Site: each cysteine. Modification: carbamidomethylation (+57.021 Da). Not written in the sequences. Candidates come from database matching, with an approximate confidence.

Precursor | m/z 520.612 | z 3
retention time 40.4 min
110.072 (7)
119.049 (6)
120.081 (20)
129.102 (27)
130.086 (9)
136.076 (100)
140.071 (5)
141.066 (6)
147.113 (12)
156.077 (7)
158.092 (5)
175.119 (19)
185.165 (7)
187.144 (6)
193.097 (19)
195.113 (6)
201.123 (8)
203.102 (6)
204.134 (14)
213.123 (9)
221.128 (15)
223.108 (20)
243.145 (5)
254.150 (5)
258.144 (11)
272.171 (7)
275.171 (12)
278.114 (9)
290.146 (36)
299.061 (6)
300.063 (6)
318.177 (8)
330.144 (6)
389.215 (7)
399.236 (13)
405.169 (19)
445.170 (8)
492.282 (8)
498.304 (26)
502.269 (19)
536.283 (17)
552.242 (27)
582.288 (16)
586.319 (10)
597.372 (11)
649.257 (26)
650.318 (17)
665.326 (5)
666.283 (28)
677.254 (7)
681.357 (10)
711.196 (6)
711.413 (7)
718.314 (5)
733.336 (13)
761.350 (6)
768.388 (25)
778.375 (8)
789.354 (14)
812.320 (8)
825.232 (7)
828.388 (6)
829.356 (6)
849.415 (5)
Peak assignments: y1 = 147.113 | y2 = 204.134 | y3 = 275.171 | y6 = 650.318 | y7 = 778.375 | y8 = 849.415 | b2 = 243.145 | b4 = 399.236 | b5 = 498.304 | b6 = 597.372 | b7 = 711.413 | y1-18 = 129.102 | y1-17 = 130.086 | y3-17 = 258.144 | y6-64 = 586.319 | y7-17 = 761.350 | a3 = 272.171
Top hit: NKGVVVNAQDM(+15.99)LAGK
Confidence in the match: very high, 99%
Calculated mass: 1558.8137 Da; Matched intensity: 24%; Bonds covered: 10 of 14; Stretches of unproven order: N1-K2, G3-V4, D10-L12
Probable co-eluting peptide: GTISVTYNGK [z=2] - y3 = 318.177 | y5 = 582.288 | y6 = 681.357 | y7 = 768.388

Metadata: Derived from Segatella baroniae B14. The sample: strain: B14; material: cells; medium: M2-B. The proteins were cleaved with trypsin. The mass spectrometer used was Q Exactive HF, with HCD as the fragmentation method.